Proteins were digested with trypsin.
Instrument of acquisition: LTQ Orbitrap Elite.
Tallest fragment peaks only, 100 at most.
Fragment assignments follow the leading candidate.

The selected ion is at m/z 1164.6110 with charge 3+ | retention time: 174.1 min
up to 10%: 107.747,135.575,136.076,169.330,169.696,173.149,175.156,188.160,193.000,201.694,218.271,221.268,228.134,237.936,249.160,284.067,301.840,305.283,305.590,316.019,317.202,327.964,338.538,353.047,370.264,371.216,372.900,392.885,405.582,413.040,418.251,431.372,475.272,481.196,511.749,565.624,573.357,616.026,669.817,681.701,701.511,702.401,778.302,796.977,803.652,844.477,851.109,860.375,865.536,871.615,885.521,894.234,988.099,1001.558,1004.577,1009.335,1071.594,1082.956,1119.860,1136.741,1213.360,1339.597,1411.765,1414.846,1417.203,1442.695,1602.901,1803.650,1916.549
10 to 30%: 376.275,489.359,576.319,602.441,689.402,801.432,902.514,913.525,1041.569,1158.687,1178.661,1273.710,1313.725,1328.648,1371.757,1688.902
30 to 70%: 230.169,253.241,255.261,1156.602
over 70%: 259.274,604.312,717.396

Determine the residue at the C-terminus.
The residue is lysine (K).

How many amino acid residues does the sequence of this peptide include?
25 amino acid residues.

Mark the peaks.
[(376.28, "y1+"), (801.43, "y4+"), (1158.69, "y5+"), (1273.71, "y6+"), (317.20, "b1+"), (418.25, "b2+"), (475.27, "b3+"), (604.31, "b4+"), (717.40, "b5+"), (913.53, "b7+"), (1041.57, "b8+"), (1156.60, "b9+"), (1328.65, "b11+"), (1442.70, "b12+"), (576.32, "a4+"), (689.40, "a5+"), (885.52, "a7+"), (136.08, "immonium Y"), (230.17, "whole tag")]

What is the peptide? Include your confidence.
{"(+229.16)-STGELPVQDGDNLTFSQTVDK(+229.16)FYDK(+229.16)": "firm"}

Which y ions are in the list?
y1, y4, y5 and y6.

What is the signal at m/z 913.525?
Peak at m/z 913.525, assigned b7+: the first 7 residues (STGELPV), charge 1+.